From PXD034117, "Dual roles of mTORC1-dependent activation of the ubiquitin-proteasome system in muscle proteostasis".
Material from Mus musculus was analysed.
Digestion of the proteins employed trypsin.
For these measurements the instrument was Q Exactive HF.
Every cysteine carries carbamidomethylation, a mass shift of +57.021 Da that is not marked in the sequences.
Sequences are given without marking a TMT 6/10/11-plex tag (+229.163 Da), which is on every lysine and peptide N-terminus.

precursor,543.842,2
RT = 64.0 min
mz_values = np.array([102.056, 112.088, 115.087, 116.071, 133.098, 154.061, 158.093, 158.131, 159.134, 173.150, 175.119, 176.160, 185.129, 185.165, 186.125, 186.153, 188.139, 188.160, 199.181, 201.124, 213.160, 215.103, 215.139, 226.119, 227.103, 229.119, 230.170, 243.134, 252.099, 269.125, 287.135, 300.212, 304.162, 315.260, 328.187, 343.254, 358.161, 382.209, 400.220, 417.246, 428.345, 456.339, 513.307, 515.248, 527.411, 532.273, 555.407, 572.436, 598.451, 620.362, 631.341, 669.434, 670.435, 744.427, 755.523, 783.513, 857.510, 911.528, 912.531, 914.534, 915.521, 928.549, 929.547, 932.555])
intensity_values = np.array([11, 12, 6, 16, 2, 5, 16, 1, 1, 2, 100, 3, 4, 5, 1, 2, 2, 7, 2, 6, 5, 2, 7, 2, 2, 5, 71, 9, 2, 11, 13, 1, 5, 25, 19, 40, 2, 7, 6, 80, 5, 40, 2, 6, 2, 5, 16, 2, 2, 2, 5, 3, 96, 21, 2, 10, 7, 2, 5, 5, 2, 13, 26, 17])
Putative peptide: ILVDLER
Probability: 99%
Next best: none close
Bonds covered: 6 of 6 | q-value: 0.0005 | Protein's organism: Mus musculus
Peak annotations:
Imm-E	102.056
Imm-R-NH3	112.088
y1-NH3	158.093
y1	175.119
int LV-CO	185.165
int DL-CO	201.124
int LV	213.160
int VD	215.103
int LE-CO	215.139
int DL	229.119
cleaved tag	230.170
int LE	243.134
y2-NH3	287.135
y2	304.162
a1	315.260
int LVD	328.187
b1	343.254
int DLE	358.161
y3-NH3	400.220
y3	417.246
a2	428.345
b2	456.339
y4-NH3	515.248
a3	527.411
y4	532.273
b3	555.407
y5	631.341
b4	670.435
y6	744.427
a5	755.523
b5	783.513